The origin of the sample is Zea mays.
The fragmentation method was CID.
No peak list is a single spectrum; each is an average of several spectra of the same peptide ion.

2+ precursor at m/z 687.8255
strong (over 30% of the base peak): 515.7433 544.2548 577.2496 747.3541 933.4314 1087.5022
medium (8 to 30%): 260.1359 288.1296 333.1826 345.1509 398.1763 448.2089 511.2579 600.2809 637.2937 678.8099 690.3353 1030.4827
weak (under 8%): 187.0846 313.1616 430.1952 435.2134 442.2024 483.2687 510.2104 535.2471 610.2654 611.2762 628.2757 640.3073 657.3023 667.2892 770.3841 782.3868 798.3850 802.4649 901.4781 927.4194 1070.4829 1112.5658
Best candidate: TWGPWGIEDGTR (very strong)
Modifications: none
Cleavages seen: 9 of 11
Residues whose order the peaks leave open: G10-R12
Matched peaks: 260.1359 a2, 288.1296 b2, 333.1826 y3, 345.1509 b3, 398.1763 GPWG internal, 430.1952 y4-H2O, 442.2024 b4, 448.2089 y4, 515.7433 y9 2+, 535.2471 y10-H2O 2+, 544.2548 y10 2+, 577.2496 y5, 600.2809 a5, 610.2654 b5-H2O, 628.2757 b5, 637.2937 y11 2+, 667.2892 b6-H2O, 678.8099 precursor-H2O 2+, 690.3353 y6, 747.3541 y7, 770.3841 a7, 798.3850 b7, 927.4194 b8, 933.4314 y8, 1030.4827 y9, 1070.4829 y10-NH3, 1087.5022 y10